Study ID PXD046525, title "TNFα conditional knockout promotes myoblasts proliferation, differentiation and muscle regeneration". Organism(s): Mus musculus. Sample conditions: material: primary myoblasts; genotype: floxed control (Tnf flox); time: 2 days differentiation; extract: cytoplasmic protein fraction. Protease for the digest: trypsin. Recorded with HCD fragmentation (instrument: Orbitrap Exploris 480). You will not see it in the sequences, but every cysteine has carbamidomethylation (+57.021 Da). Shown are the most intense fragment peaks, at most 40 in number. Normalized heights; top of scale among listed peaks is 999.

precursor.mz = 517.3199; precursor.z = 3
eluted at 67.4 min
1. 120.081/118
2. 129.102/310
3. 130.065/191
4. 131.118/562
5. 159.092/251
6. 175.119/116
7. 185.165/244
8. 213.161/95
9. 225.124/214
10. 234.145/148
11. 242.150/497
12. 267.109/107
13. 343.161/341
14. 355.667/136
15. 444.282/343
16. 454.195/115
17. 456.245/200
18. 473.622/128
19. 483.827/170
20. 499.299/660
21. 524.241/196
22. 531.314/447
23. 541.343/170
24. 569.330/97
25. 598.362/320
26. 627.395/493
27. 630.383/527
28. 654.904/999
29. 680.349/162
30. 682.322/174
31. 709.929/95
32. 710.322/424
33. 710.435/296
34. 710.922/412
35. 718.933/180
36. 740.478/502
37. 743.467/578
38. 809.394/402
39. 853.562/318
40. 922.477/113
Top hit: LQLNDLLIKPVQR, probability 99%
Theoretical neutral mass: 1548.9352 Da
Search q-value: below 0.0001
Source protein: Rho guanine nucleotide exchange factor 25 (Arhgef25, Q9CWR0)
Protein's organism: Mus musculus
Residues whose order the peaks leave open: P10-Q12
Peak annotations:
175.12  y1
225.12  b2-NH3
242.15  b2
343.16  internal LND
456.25  internal LNDL
483.83  y8++
499.30  y4
541.34  y9++
598.36  y10++
627.40  y5
654.90  y11++
709.93  y12-H2O++
718.93  y12++
740.48  y6
853.56  y7
Looks chimeric with: HEVTGWVLVSPLSK (3+, m/z 517.96): y2 234.15, b2 267.11, y4 444.28, y5 531.31, y6 630.38, b6 710.32, y7 743.47, b7 809.39, b8 922.48